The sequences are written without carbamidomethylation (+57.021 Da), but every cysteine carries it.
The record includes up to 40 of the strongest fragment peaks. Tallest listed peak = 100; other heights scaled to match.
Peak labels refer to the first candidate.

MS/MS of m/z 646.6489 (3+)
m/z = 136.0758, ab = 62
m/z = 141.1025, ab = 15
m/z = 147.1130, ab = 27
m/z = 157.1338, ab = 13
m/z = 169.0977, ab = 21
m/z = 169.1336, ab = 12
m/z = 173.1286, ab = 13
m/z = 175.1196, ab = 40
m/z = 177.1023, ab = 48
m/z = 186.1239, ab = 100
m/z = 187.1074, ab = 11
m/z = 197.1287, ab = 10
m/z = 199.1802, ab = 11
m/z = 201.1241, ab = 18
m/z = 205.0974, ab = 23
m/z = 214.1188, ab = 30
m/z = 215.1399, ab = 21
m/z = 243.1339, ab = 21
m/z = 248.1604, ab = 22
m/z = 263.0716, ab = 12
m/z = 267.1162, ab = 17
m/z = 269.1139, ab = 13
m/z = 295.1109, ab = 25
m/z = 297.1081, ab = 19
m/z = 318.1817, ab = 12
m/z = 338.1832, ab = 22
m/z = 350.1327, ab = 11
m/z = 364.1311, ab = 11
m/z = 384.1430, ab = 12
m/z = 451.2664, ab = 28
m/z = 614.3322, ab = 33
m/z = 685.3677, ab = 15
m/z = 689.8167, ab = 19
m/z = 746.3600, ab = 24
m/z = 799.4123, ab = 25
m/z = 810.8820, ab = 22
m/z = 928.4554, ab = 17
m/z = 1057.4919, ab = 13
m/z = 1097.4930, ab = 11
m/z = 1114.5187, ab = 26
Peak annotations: 147.1130 y1+, 248.1604 y2+, 689.8167 y11++, 746.3600 y12++, 810.8820 y13++, 205.0974 b2+, 318.1817 b3+, 177.1023 a2+
Candidates, best first:
1. GFLELDQQMRVDEETK, good
Mods: none
Calculated mass: 1936.9200 Da
Precursor error: +2.5 ppm
Intensity explained: 22%
Bond coverage: 6 of 15
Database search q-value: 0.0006
Protein: Probable protein phosphatase 2C T23F11.1 (ppm-2, P49596)
Protein positions: 96-111
Taxon: Caenorhabditis elegans

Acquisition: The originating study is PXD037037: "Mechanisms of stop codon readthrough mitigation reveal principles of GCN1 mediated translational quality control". Organisms in this study: Caenorhabditis elegans and Homo sapiens. The proteins were cleaved with trypsin. Peptides were fragmented with HCD and the spectra were recorded on Q Exactive HF.